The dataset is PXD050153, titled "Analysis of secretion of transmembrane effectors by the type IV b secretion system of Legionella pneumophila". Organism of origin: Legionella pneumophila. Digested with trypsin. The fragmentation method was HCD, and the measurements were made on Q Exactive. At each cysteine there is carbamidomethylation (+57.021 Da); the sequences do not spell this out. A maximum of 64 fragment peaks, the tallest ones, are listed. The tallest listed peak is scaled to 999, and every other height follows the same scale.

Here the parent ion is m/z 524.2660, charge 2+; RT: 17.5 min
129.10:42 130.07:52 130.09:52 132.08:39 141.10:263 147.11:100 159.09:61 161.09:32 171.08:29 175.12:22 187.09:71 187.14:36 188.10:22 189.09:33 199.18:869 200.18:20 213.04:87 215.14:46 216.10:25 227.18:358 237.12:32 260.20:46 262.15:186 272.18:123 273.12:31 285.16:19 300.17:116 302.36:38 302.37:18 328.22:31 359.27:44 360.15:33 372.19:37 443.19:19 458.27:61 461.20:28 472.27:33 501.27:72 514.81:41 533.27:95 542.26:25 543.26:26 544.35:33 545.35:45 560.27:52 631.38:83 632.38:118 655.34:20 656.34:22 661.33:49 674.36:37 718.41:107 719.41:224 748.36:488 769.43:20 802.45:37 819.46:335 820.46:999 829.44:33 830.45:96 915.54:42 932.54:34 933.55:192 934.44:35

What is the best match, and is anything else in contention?
LWSQGVDSR
Confidence: 99%

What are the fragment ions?
175.12 = y1 | 262.15 = y2 | 533.27 = y5 | 661.33 = y6 | 748.36 = y7 | 934.44 = y8 | 300.17 = b2 | 360.15 = y3-NH3 | 272.18 = a2 | 159.09 = Imm-W

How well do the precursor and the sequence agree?
Theory gives m/z 524.2645; the error is then +2.8 ppm.

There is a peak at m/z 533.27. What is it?
The ion y5 accounts for m/z 533.27: the last 5 residues (GVDSR), charge 1+.

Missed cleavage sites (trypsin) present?
None present.

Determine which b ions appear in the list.
b2.